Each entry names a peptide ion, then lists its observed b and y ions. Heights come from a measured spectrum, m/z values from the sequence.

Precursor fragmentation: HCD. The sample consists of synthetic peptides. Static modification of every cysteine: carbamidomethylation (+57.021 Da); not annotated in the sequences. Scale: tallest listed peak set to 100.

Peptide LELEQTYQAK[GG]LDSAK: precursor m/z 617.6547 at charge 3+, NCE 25
147.113 : 2 [y1]
218.150 : 2 [y2]
243.134 : 55 [b2]
305.182 : 5 [y3]
356.218 : 5 [b3]
388.219 : 2 [y6++]
420.209 : 6 [y4]
423.738 : 4 [y7++]
485.261 : 3 [b4]
487.767 : 2 [y8++]
533.293 : 11 [y5]
569.299 : 4 [y9++]
613.319 : 2 [b5]
619.822 : 6 [y10++]
683.852 : 13 [y11++]
714.367 : 5 [b6]
748.373 : 21 [y12++]
775.431 : 9 [y6]
804.915 : 100 [y13++]
846.468 : 18 [y7]
869.436 : 24 [y14++]
877.430 : 2 [b7]
974.527 : 13 [y8]
1005.489 : 1 [b8]
1076.526 : 2 [b9]
1137.590 : 8 [y9]
1238.638 : 7 [y10]
1366.696 : 2 [y11]

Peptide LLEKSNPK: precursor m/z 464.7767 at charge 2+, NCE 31
147.113 : 17 [y1]
227.175 : 25 [b2]
244.166 : 21 [y2]
351.693 : 6 [y6++]
356.218 : 1 [b3]
358.208 : 5 [y3]
408.235 : 43 [y7++]
445.241 : 20 [y4]
573.336 : 36 [y5]
685.388 : 10 [b6]
702.378 : 100 [y6]
815.462 : 30 [y7]

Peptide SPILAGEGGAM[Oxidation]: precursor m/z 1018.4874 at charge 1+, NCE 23
166.053 : 3 [y1]
237.090 : 3 [y2]
294.112 : 2 [y3]
298.176 : 7 [b3]
351.133 : 13 [y4]
411.260 : 14 [b4]
480.176 : 12 [y5]
482.297 : 34 [b5]
537.197 : 93 [y6]
539.319 : 17 [b6]
608.234 : 70 [y7]
668.361 : 89 [b7]
721.319 : 60 [y8]
725.383 : 34 [b8]
782.404 : 39 [b9]
834.403 : 11 [y9]
853.441 : 100 [b10]
931.455 : 4 [y10]

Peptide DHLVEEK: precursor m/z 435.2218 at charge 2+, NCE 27
147.113 : 22 [y1]
253.093 : 100 [b2]
276.155 : 36 [y2]
366.177 : 44 [b3]
377.708 : 35 [y6++]
405.198 : 12 [y3]
465.246 : 18 [b4]
504.266 : 29 [y4]
594.288 : 23 [b5]
617.350 : 63 [y5]
723.331 : 9 [b6]

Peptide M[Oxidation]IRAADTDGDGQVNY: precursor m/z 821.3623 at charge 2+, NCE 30
182.081 : 25 [y1]
261.127 : 4 [b2]
296.124 : 100 [y2]
388.192 : 4 [b7++]
395.193 : 19 [y3]
417.228 : 12 [b3]
445.705 : 14 [b8++]
474.216 : 9 [b9++]
488.265 : 6 [b4]
531.730 : 54 [b10++]
559.302 : 32 [b5]
560.240 : 43 [b11++]
624.270 : 39 [b12++]
673.804 : 30 [b13++]
674.329 : 66 [b6]
775.377 : 37 [b7]
890.404 : 52 [b8]
947.425 : 26 [b9]
1062.452 : 57 [b10]
1119.474 : 33 [b11]
1247.532 : 75 [b12]
1346.600 : 40 [b13]

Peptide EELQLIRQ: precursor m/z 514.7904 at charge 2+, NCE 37
147.076 : 9 [y1]
259.092 : 39 [b2]
303.178 : 46 [y2]
372.177 : 2 [b3]
416.262 : 44 [y3]
529.346 : 100 [y4]
657.404 : 73 [y5]
770.488 : 54 [y6]
882.504 : 4 [b7]
899.531 : 4 [y7]